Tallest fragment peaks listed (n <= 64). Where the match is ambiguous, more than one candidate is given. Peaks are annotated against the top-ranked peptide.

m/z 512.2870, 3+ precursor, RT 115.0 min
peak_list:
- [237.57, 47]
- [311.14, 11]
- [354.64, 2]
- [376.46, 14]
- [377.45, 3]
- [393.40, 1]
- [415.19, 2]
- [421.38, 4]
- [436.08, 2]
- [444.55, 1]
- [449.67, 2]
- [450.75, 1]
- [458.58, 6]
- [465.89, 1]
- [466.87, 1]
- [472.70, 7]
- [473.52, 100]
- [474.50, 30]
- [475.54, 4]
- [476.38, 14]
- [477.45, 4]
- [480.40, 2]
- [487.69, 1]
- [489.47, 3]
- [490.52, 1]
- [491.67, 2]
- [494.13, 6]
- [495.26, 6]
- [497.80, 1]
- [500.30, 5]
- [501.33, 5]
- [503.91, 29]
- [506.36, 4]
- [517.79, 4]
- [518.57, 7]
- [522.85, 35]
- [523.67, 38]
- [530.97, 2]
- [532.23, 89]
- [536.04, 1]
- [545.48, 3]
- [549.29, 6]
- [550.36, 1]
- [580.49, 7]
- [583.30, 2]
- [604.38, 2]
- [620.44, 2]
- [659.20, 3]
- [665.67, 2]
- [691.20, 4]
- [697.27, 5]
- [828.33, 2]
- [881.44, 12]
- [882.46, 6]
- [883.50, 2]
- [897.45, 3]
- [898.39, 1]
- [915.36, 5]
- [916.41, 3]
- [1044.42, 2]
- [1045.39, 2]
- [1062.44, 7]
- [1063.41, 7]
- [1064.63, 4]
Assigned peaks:
ion	m/z
y1+	376.46
y2+	473.52
y2++	237.57
y3+	620.44
y3++	311.14
b7+	828.33
b8+	915.36
b9+	1062.44
b9++	532.23
b10++	580.49
b8-H2O+	897.45
b9-H2O++	522.85
y1+ iso1	377.45
y2+ iso1	474.50
b8-H2O+ iso1	898.39
b8+ iso1	916.41
Rank 1: SIHVDIYSFPK[TMT6plex]
Probability: 0.90
PTMs: a TMT 6/10/11-plex tag on K11
Monoisotopic mass: 1533.8394 Da
Precursor error: -0.2 ppm
Cleavages seen: 4 of 10
Stretches of unproven order: S1-Y7

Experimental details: Taxon: Mus musculus. Experimental condition: strain: C2C12; material: myoblast cells; treatment: APEX-galectin-1 proximity labeling; extract: streptavidin enrichment of biotinylated proteins. Peptides were produced with trypsin as the protease. Fragmentation by CID; spectra measured on Orbitrap Fusion. MS2 resolution: low (0.5 m/z tolerance).